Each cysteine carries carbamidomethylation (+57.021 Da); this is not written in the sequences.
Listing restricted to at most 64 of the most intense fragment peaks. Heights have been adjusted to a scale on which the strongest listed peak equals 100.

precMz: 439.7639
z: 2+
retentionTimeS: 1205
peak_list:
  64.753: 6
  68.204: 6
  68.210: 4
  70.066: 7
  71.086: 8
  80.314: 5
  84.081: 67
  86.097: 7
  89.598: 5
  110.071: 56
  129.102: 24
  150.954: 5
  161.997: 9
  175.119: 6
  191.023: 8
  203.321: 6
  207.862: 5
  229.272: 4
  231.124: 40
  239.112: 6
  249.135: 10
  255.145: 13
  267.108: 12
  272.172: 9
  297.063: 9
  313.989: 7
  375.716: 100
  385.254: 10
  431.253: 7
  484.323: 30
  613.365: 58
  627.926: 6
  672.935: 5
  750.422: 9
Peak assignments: [(375.716, "y6++"), (84.081, "K-NH3 immonium"), (613.365, "y5"), (110.071, "H immonium"), (484.323, "y4"), (255.145, "y2-NH3"), (267.108, "HE internal"), (385.254, "y3"), (249.135, "b2-NH3"), (750.422, "y6"), (272.172, "y2"), (86.097, "L/I immonium"), (431.253, "precursor-NH3++"), (70.066, "P immonium"), (239.112, "HE-CO internal"), (175.119, "y1")]
Peptide candidates:
#1 KHEVLPR (secure)
Matched intensity: 72%
Neutral mass: 877.513 Da
Residues the ladder does not order: none

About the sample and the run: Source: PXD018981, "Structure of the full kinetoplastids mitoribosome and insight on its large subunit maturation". The study's record names Leishmania tarentolae and Trypanosoma cruzi cruzi. Enzyme: trypsin. What were the spectra measured on? Q Exactive.